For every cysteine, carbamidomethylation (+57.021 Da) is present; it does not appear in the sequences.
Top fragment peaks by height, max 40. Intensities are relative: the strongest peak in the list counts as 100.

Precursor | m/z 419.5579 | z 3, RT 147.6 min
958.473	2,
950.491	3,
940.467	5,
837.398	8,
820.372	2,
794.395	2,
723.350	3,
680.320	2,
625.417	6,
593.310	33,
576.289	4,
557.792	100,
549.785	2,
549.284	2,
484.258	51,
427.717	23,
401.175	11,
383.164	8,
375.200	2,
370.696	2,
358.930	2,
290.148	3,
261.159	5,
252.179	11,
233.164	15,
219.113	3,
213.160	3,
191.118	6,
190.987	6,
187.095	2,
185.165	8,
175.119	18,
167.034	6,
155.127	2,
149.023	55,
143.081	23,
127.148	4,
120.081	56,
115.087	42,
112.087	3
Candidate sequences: {"AAFLNFFRDR": "high"}
Modifications: none; Precursor error: +4.5 ppm; Share of listed intensity explained: 75%; Bond coverage: 7 of 9; Protein: Alanine--tRNA ligase, mitochondrial (AARS2, Q5JTZ9); Residues: 44-53; Protein's organism: Homo sapiens; Measured neutral mass: 1255.652 Da; Residues the ladder does not order: F7-R8
Matched peaks: [(175.119, "y1"), (593.310, "y4"), (370.696, "y5²⁺"), (427.717, "y6²⁺"), (557.792, "y8²⁺"), (143.081, "b2"), (290.148, "b3"), (484.258, "b8²⁺"), (576.289, "y4-NH3"), (723.350, "y5-NH3"), (837.398, "y6-NH3"), (549.284, "y8-NH3²⁺"), (794.395, "b7-NH3"), (950.491, "b8-NH3"), (115.087, "a2"), (191.118, "int(AF-CO)"), (219.113, "int(AF)"), (233.164, "int(FL-CO)"), (261.159, "int(FL)"), (375.200, "int(FLN)"), (112.087, "Imm-R-NH3"), (120.081, "Imm-F"), (549.785, "y8-NH3²⁺ isotope")]

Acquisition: Organism of origin: Homo sapiens. Conditions of this sample: material: prostate tissue (FFPE radical prostatectomy); extract: whole cell protein extract, SAX fractionated; method: Super-SILAC spike-in reference, Q Exactive. Cleavage enzyme: trypsin. Fragmentation: HCD.